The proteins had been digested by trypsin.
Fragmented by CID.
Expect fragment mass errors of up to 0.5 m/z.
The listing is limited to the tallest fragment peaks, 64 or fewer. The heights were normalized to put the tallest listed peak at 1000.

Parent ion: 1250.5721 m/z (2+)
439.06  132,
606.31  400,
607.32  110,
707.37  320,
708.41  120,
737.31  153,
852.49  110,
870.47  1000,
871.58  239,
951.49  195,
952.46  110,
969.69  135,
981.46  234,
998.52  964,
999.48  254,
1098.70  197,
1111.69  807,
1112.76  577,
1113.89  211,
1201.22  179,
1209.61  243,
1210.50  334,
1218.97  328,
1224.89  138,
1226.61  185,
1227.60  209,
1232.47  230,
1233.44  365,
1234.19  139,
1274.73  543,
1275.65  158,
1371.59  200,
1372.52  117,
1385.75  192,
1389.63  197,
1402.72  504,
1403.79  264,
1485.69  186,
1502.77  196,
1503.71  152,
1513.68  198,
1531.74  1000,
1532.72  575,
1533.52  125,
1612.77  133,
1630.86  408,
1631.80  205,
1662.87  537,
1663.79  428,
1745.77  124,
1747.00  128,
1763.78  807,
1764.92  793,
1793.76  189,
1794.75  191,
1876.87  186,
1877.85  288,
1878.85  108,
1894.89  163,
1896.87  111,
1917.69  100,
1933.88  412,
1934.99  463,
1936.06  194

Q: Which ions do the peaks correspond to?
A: y6 (606.31); y7 (707.37); y8 (870.47); y9 (998.52); y10 (1111.69); y11 (1274.73); y12 (1402.72); y13 (1531.74); y14 (1662.87); y15 (1763.78); y17 (1933.88); b3 (439.06); b6 (737.31); b8 (969.69); b9 (1098.70); b10 (1226.61); b11 (1389.63); b12 (1502.77); b13 (1630.86); b14 (1793.76); b15 (1894.89); y8-H2O (852.49); y9-NH3 (981.46); y12-NH3 (1385.75); y13-H2O (1513.68); y15-H2O (1745.77); b8-H2O (951.49); b10-NH3 (1209.61); b11-H2O (1371.59); b12-NH3 (1485.69); b13-H2O (1612.77); b15-NH3 (1877.85); y16 or b15-H2O (1876.87); y7 isotope (708.41); y8 isotope (871.58); y9 isotope (999.48); y10 isotope (1112.76); y11 isotope (1275.65); b11-H2O isotope (1372.52); y12 isotope (1403.79); b12 isotope (1503.71); y13 isotope (1532.72); b13 isotope (1631.80); y14 isotope (1663.79); y15 isotope (1764.92); b14 isotope (1794.75); b15-NH3 isotope (1878.85); y17 isotope (1934.99)

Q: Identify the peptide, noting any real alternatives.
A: M[Oxidation]QYQGLTMEQYLQYTGTTAEK - 99%